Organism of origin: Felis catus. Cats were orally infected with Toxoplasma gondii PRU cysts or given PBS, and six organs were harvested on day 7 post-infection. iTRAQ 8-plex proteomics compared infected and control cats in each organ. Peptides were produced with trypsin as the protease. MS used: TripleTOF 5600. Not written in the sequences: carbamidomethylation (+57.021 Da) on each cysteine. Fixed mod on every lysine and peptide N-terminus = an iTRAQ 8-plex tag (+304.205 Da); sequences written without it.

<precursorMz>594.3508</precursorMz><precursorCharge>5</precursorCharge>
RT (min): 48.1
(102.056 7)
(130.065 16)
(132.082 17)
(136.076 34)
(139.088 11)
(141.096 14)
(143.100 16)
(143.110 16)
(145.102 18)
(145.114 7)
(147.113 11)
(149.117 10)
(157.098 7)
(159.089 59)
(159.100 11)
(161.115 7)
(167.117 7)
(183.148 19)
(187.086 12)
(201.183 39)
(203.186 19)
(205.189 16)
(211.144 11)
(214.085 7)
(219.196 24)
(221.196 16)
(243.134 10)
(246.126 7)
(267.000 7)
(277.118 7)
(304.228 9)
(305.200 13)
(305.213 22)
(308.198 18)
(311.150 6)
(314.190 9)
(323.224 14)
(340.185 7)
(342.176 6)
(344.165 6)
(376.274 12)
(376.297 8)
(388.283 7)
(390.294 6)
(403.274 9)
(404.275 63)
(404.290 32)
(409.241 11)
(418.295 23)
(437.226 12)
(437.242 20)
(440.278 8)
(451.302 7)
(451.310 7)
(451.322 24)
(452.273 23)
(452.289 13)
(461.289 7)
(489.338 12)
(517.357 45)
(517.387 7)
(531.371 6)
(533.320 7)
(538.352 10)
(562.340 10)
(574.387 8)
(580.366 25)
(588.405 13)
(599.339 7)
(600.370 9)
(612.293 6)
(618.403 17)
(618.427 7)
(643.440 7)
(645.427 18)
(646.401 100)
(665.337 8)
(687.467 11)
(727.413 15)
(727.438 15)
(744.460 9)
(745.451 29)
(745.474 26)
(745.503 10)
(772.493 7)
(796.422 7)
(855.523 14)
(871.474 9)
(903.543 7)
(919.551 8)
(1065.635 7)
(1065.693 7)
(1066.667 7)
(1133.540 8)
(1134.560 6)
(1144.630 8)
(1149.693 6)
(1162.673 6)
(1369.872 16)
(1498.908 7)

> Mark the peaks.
{"102.056": "imm. E", "305.213": "tag ion", "308.198": "PPL internal", "340.185": "PLE internal", "404.275": "b1", "451.322": "y1", "517.357": "b2", "562.340": "y2-H2O", "580.366": "y2", "618.403": "a3", "643.440": "PLK internal", "646.401": "b3", "727.438": "y3", "745.474": "b4", "903.543": "y10^2", "919.551": "PLKFE internal", "1144.630": "b8-H2O", "1369.872": "y6", "1498.908": "y7"}

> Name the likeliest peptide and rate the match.
VLEVWSGSPPLEPLKFEK
Confidence: 0.99

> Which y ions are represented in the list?
y1, y2, y3, y6, y7 and y10.